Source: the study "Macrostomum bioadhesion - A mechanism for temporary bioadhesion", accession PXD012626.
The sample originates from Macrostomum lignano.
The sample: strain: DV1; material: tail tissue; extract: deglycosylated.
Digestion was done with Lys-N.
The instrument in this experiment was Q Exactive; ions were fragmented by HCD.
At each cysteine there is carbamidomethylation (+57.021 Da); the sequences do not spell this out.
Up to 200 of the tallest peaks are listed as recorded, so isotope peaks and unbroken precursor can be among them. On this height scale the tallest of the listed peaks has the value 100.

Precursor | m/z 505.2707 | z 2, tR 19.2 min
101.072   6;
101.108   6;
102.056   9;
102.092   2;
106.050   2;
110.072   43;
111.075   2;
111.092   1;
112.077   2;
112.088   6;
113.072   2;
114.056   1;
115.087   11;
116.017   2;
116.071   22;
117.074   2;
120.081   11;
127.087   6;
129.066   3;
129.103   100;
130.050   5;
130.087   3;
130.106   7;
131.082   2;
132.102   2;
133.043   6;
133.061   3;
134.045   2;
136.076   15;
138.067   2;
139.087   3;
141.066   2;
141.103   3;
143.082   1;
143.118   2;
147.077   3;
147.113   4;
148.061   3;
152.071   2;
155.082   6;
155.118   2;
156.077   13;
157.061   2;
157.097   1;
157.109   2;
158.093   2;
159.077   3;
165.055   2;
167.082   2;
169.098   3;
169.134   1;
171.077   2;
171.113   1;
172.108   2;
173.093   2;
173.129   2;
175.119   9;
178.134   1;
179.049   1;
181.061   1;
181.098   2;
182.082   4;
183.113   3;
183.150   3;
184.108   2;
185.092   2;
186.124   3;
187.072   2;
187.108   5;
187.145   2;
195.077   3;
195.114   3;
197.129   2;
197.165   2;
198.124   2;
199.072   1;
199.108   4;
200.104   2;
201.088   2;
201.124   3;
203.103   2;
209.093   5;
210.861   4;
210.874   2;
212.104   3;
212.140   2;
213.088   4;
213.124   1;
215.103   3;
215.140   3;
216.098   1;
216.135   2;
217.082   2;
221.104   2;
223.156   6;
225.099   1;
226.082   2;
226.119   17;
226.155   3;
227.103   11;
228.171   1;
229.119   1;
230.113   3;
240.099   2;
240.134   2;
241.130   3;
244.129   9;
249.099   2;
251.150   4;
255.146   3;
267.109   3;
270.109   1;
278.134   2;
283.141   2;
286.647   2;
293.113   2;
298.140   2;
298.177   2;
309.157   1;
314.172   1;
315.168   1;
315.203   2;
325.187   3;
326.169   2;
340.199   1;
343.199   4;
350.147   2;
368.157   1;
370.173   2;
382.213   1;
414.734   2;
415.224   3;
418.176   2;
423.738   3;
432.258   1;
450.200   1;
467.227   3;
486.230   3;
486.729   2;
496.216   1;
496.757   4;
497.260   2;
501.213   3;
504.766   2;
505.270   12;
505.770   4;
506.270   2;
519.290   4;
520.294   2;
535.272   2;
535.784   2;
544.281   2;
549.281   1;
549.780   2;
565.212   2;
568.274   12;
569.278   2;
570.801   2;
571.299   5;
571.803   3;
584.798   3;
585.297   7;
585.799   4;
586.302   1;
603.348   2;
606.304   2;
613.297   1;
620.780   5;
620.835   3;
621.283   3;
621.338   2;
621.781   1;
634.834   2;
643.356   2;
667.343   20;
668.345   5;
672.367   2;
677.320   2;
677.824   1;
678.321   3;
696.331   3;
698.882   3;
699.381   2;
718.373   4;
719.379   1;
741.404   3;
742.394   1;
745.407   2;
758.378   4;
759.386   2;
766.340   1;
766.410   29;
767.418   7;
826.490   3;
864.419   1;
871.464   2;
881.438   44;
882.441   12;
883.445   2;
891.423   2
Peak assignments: a1 (101.108); E immonium (102.056); R-NH3 immonium (112.088); Y immonium (136.076); y1 (182.082); b4-NH3^2 (213.124); a2 (216.135); b2-H2O (226.119); b2-NH3 (227.103); b2 (244.129); y2-H2O (293.113); int DVV (314.172); a3 (315.203); b3-H2O (325.187); b3-NH3 (326.169); b3 (343.199); b7^2 (414.734); y3-NH3 (450.200); y3 (467.227); p-NH3^2 (496.757); p-NH3^2 iso1 (497.260); p^2 (505.270); p^2 iso1 (505.770); p^2 iso2 (506.270); y4 (568.274); y4 iso1 (569.278); y5 (667.343); y5 iso1 (668.345); y6 (766.410); y6 iso1 (767.418); y7-NH3 (864.419); y7 (881.438); y7 iso1 (882.441); y7 iso2 (883.445)
Best match: KDVVTREY, 99%
Modified residues: none
Formula: C44H72N12O15
Theoretical neutral mass: 1008.5240 Da
Precursor mass error: +2.8 ppm
Intensity explained: 30%
Neutral mass: 1008.527 Da
Specificity: one end was not made by the enzyme